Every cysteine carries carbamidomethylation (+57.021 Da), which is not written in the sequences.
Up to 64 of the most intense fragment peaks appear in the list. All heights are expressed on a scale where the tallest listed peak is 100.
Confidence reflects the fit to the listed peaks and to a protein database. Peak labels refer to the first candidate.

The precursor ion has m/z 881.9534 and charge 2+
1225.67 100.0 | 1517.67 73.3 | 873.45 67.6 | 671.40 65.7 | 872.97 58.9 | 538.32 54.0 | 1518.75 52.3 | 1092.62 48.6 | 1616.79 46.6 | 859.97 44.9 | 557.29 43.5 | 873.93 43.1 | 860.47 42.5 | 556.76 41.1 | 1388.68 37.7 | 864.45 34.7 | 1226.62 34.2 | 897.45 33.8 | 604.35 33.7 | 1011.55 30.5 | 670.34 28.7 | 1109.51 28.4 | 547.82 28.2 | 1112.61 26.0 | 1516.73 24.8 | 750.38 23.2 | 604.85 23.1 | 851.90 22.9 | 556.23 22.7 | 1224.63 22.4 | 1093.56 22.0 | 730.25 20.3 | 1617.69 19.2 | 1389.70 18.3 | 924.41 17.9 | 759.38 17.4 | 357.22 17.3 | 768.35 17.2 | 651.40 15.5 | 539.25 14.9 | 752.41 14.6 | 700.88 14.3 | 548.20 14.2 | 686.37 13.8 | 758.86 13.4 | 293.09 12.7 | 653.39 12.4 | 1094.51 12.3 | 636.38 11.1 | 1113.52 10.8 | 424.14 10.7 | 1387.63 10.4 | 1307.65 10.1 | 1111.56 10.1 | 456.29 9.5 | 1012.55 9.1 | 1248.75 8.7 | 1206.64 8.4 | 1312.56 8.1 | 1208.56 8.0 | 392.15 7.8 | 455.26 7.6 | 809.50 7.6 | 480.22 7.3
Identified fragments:
ion	m/z
y4	538.32
y5 +I	651.40
y6 +T	752.41
y9 +PEN	1092.62
y10 +N	1206.64
y11 +T	1307.65
b3 +RQ[Deamidated]A	357.22
b4 +V	456.29
b5 +T	557.29
b6 +N	671.40
b7 +P	768.35
b8 +E	897.45
b9 +N	1011.55
b10 +T	1112.61
b10 2+	556.76
b11 +I	1225.67
b12 +Y	1388.68
b13 +E	1517.67
b13 2+	759.38
b14 +V	1616.79
b6-H2O	653.39
b7-H2O	750.38
b11-NH3	1208.56
prec-H2O 2+	872.97
b9 isotope	1012.55
y9 isotope	1093.56
b10 isotope	1113.52
b11 isotope	1226.62
b13 isotope	1518.75
b14 isotope	1617.69
ID: RQ[Deamidated]AVTNPENTIYEVK [0.95]
Chemical formula: C76H123N21O27
Monoisotopic mass: 1761.8897 Da
Error: +1.4 ppm
Share of listed intensity explained: 58%
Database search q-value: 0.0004
Protein match: Chaperone protein DnaK (dnaK, A0A1E7YMD0)
Location: 56-70
Species: Acidithiobacillus caldus
Order not shown by the fragments: R1-A3

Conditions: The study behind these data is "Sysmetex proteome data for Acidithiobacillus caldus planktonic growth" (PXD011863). This one is from Acidithiobacillus caldus. The sample: material: planktonic cells. enzyme=trypsin. Which instrument? LTQ Orbitrap Elite. Fragment tolerance: 0.5 m/z.